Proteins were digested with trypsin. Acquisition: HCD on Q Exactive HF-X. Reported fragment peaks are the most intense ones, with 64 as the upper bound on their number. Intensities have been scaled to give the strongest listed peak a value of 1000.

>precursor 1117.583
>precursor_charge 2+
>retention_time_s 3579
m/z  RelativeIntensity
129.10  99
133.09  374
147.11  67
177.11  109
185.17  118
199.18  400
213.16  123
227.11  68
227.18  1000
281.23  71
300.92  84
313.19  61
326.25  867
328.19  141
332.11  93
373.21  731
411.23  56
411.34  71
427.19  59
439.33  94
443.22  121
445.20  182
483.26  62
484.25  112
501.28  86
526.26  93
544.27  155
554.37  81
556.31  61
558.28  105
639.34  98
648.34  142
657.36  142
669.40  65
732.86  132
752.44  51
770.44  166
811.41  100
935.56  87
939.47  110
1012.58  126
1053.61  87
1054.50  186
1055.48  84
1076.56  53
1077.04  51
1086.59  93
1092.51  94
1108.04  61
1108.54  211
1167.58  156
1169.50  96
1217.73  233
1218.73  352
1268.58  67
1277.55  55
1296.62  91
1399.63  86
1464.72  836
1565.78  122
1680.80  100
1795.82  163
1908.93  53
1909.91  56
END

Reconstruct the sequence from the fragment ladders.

Precursor: m/z 1117.583; charge: 2+; neutral mass: 2233.151 Da.

y ions, from the C-terminus, starting at water plus a proton (19.018):
y1 147.11: +128.09 = K
y3 373.21: +226.10 = a gap that could be E + P
y4 501.28: +128.07 = Q
y5 648.34: +147.06 = F
y6 811.41: +163.07 = Y
y7 939.47: +128.06 = Q
y8 1054.50: +115.03 = D
y9 1167.58: +113.08 = L/I
y10 1296.62: +129.04 = E
y12 1464.72: +168.10 = a gap that could be A + P
y13 1565.78: +101.06 = T
y14 1680.80: +115.02 = D
y15 1795.82: +115.02 = D
Interval from the last y ion to the full peptide (MH+): 438.34 = a gap of unknown composition

The b series goes from the N-terminus, and its starting value is a proton (1.007):
b2 227.18: +226.17 = a mass that would fit L/I + L/I
b3 326.25: +99.07 = V
b4 439.33: +113.08 = L/I
b5 554.37: +115.04 = D
b7 770.44: +216.07 = a gap that could be D + T, or E + S

What the steps support is (226.17 Da)VLDDT(168.10 Da)ELDQYFQ(226.10 Da)K; they leave the rest open. L stands for leucine or isoleucine, which have the same mass.

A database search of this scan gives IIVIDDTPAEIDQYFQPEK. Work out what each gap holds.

II weighs 226.168, for the gap of 226.17.
PA weighs 168.090, for the gap of 168.10.
PE weighs 226.095, for the gap of 226.10.
Whole peptide: calculated 2233.115 Da, measured 2233.151.

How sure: high
Annotation: y1 147.11; y3 373.21; y4 501.28; y5 648.34; y6 811.41; y7 939.47; y8 1054.50; y9 1167.58; y10 1296.62; y12 1464.72; y12++ 732.86; y13 1565.78; y14 1680.80; y15 1795.82; b2 227.18; b3 326.25; b4 439.33; b5 554.37; b7 770.44; y1-H2O 129.10; y4-H2O 483.26; y4-NH3 484.25; a2 199.18; a4 411.34; internal IV-CO 185.17; internal IV 213.16; internal PE 227.11; internal VID 328.19; internal DDT 332.11; internal VIDD 443.22; internal IDDT 445.20; internal PAEID 526.26